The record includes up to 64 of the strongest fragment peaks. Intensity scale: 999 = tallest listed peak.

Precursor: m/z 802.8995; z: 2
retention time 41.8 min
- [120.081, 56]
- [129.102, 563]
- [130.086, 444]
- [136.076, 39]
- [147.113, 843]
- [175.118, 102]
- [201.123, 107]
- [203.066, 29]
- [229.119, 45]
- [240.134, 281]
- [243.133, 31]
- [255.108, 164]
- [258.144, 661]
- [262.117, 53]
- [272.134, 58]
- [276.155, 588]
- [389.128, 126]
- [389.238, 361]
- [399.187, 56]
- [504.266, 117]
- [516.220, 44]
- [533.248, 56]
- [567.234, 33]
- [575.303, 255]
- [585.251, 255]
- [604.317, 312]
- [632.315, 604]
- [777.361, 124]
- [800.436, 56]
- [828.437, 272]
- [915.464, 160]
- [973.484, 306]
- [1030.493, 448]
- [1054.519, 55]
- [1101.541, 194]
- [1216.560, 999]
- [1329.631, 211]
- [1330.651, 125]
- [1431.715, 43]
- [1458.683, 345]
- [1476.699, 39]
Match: DRFNVPVSDADIEK
Confidence in the match: 99%
Could also be: none
PTMs: none
Elemental formula: C69H109N19O25
Intensity explained: 93%
Bond coverage: 10 of 13
Taxon: Escherichia coli
Order taken from the database: D1-R2, F3-N4, P6-V7
Labelled peaks: 120.081 imm(F), 129.102 y_1-H2O, 130.086 y_1-NH3, 147.113 y_1, 201.123 int DI-CO, 203.066 int SD, 229.119 int DI, 243.133 int IE, 255.108 b_2-NH3, 258.144 y_2-H2O, 262.117 int FN, 272.134 b_2, 276.155 y_2, 389.128 int SDAD, 389.238 y_3, 399.187 int PVSD, 504.266 y_4, 516.220 b_4-NH3, 533.248 b_4, 575.303 y_5, 585.251 int PVSDAD, 604.317 a_5, 632.315 b_5, 777.361 y_7, 800.436 a_7, 828.437 b_7, 915.464 b_8, 973.484 y_9, 1030.493 b_9, 1101.541 b_10, 1216.560 b_11, 1329.631 b_12, 1458.683 b_13

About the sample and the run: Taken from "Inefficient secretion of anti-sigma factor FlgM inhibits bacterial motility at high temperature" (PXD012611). Taxonomy: Escherichia coli. The sample: run type: fraction series; material: cells; pool: peptides of all growth temperatures (37°C and 42°C); extract: high pH reversed-phase peptide fraction. The enzyme used for digestion was trypsin. Run on Q Exactive.